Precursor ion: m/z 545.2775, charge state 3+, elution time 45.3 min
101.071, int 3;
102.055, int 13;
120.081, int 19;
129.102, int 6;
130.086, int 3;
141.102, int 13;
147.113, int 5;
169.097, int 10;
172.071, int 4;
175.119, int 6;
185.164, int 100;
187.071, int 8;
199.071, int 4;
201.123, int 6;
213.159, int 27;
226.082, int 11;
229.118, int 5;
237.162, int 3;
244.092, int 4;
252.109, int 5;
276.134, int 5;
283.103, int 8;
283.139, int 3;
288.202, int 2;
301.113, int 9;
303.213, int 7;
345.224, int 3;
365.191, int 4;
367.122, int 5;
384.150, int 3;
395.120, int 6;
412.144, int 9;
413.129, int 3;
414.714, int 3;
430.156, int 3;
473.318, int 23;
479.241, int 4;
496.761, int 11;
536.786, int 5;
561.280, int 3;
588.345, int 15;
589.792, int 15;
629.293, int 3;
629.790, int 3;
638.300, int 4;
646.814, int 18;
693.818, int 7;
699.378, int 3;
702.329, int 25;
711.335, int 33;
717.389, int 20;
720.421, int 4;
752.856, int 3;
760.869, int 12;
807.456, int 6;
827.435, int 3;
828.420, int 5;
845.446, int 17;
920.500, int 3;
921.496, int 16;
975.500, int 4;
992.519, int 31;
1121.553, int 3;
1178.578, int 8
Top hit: LVENGEFQEDGIRK
Confidence in the match: 99%
Elemental formula: C70H112N20O25
Theoretical neutral mass: 1632.8107 Da
Error: -0.0 ppm
Backbone bonds with an ion: 12 of 13
Source protein: 5-oxoprolinase (AXG93_4666s1210, A0A176W262)
Taxon: Marchantia polymorpha
Residues whose order the peaks leave open: G11-I12
Peaks accounted for:
101.071, int 3 immonium Q;
102.055, int 13 immonium E;
120.081, int 19 immonium F;
129.102, int 6 y1-H2O;
130.086, int 3 y1-NH3;
141.102, int 13 none;
147.113, int 5 y1;
169.097, int 10 none;
172.071, int 4 int NG;
175.119, int 6 none;
185.164, int 100 a2;
187.071, int 8 int GE;
199.071, int 4 none;
201.123, int 6 int VE-CO;
213.159, int 27 b2;
226.082, int 11 int EN-H2O;
229.118, int 5 int VE;
237.162, int 3 y4²⁺;
244.092, int 4 int EN;
252.109, int 5 none;
276.134, int 5 int FQ;
283.103, int 8 int ENG-H2O;
283.139, int 3 none;
288.202, int 2 none;
301.113, int 9 int ENG;
303.213, int 7 y2;
345.224, int 3 none;
365.191, int 4 none;
367.122, int 5 none;
384.150, int 3 none;
395.120, int 6 none;
412.144, int 9 none;
413.129, int 3 none;
414.714, int 3 y7-NH3²⁺;
430.156, int 3 int ENGE;
473.318, int 23 y4;
479.241, int 4 none;
496.761, int 11 y8²⁺;
536.786, int 5 none;
561.280, int 3 y9²⁺;
588.345, int 15 y5;
589.792, int 15 y10²⁺;
629.293, int 3 none;
629.790, int 3 none;
638.300, int 4 y11-NH3²⁺;
646.814, int 18 y11²⁺;
693.818, int 7 none;
699.378, int 3 y6-H2O;
702.329, int 25 y12-H2O²⁺;
711.335, int 33 y12²⁺;
717.389, int 20 y6;
720.421, int 4 none;
752.856, int 3 none;
760.869, int 12 y13²⁺;
807.456, int 6 none;
827.435, int 3 y7-H2O;
828.420, int 5 y7-NH3;
845.446, int 17 y7;
920.500, int 3 none;
921.496, int 16 none;
975.500, int 4 none;
992.519, int 31 y8;
1121.553, int 3 y9;
1178.578, int 8 y10

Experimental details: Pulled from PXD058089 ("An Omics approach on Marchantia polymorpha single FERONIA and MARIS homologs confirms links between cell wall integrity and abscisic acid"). The sample comes from Marchantia polymorpha. Experimental condition: run type: fraction series; material: thallus with rhizoids; pooled conditions: Tak-1, Tak-2, Mpfer-1, Mpmri-1; extract: strong cation exchange fractionation; fraction: SCX fraction 7. Protein cleavage by trypsin. Setup: Q Exactive Plus, HCD.